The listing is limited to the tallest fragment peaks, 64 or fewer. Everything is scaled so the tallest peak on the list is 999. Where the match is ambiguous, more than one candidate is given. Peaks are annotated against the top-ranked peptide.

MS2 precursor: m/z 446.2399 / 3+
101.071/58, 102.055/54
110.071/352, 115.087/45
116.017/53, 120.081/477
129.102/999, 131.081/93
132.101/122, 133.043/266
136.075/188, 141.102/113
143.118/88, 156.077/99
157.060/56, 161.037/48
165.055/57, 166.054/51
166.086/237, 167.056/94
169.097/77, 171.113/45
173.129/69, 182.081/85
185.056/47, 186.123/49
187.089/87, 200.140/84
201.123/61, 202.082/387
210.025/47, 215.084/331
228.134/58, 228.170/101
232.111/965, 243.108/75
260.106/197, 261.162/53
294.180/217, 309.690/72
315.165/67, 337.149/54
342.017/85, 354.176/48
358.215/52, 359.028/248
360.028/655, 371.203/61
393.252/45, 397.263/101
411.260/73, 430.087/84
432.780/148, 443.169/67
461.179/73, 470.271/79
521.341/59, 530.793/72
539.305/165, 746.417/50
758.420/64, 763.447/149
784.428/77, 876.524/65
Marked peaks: y1 +F (166.086) | y2 +K (294.180) | y3 +V (393.252) | y4 +K (521.341) | y6 +NQ (763.447) | y7 +I (876.524) | y9++ +SN (539.305) | b2 +C(cam)V (260.106) | b4 +SN (461.179) | y6-NH3 (746.417) | y9-NH3++ (530.793) | b4-H2O (443.169) | a1 (133.043) | a2 (232.111) | internal-SNI (315.165) | internal-NQK (371.203) | internal-NQKV (470.271) | imm(Q) (101.071) | imm(F) (120.081)
Interpretation: C(cam)VSNINQKVKF
Certainty: secure, 99%
Could also be: none found
Mass error: +0.7 ppm
Explained intensity: 36%
Cleavages seen: 7 of 10
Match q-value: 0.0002
Protein match: Phenylalanine--tRNA ligase, mitochondrial (FARS2, O95363)
Position in protein: 344-354
Measured neutral mass: 1335.698 Da
Residues whose order the peaks leave open: C1-V2, S3-N4, N6-Q7

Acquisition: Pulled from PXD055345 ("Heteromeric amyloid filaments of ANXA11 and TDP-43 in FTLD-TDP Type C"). The origin of the sample is Homo sapiens. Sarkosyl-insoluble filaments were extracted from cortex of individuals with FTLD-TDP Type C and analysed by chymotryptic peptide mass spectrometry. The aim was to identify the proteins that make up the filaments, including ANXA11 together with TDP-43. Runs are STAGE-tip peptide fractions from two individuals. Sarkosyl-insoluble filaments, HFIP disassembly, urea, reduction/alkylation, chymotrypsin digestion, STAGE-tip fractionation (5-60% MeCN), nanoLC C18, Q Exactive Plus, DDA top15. Sample conditions: material: prefrontal cortex, sarkosyl-insoluble filament extract; clinical group: FTLD-TDP type C; extract: sarkosyl-insoluble, chymotrypsin digest; fraction: 4. Cleaved with chymotrypsin. Instrument = Q Exactive Plus; fragmentation = HCD.